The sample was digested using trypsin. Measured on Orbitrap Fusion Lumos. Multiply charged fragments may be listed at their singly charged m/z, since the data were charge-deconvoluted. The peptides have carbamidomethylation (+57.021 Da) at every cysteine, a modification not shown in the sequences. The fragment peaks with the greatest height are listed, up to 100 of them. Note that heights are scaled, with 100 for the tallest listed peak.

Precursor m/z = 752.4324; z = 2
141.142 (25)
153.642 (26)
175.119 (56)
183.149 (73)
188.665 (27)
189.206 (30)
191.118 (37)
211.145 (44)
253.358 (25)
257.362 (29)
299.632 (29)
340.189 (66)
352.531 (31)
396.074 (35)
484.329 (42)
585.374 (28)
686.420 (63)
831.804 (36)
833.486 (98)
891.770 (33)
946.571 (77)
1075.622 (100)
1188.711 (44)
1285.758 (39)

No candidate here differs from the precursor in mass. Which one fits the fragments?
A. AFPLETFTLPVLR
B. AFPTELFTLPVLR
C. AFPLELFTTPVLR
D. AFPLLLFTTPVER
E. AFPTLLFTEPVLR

Answer: C

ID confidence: 99%
Peak labels: y1 175.119, y4 484.329, y5 585.374, y6 686.420, y7 833.486, y8 946.571, y9 1075.622, y10 1188.711, y11 1285.758, a2 191.118, int(PL-28) 183.149, int(PL) 211.145, int(PLE) 340.189